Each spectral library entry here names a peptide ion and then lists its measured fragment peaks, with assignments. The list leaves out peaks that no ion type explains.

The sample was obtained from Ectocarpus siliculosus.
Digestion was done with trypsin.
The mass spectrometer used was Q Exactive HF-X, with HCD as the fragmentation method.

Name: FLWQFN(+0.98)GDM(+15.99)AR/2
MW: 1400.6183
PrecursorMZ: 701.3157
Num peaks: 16
120.081 70 immonium F
159.092 100 immonium W
175.119 25 y1
233.165 40 a2
261.160 18 b2
315.145 26 int WQ
501.239 8 y5-CH4SO
565.240 14 y5
616.267 16 y6-CH4SO
680.266 28 y6
763.335 22 y7-CH4SO
827.333 36 y7
891.399 12 y8-CH4SO
938.365 11 y8-NH3
955.393 16 y8
1077.472 10 y9-CH4SO
P(correct): 0.99

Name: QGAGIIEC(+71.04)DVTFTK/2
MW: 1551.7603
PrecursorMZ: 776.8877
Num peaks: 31
120.081 34 immonium F
129.103 29 y1-H2O
130.087 13 y1-NH3
147.113 33 y1
168.077 17 b2-H2O
186.088 46 b2
239.114 12 b3-H2O
240.098 41 b3-NH3
242.150 13 int AGI
248.161 43 y2
257.125 41 b3
296.135 20 b4-H2O
297.119 75 b4-NH3
299.172 21 int GAGI
314.145 29 b4
395.230 38 y3
399.235 30 a5
409.221 23 b5-H2O
410.203 70 b5-NH3
427.231 17 b5
496.277 51 y4
523.290 20 b6-NH3
595.346 25 y5
710.371 16 y6
767.882 76 p-H2O^2
884.418 49 y7
940.417 12 b9-H2O
995.451 13 y8-H2O
1013.461 86 y8
1126.546 100 y9
1296.651 23 y11
P(correct): 0.90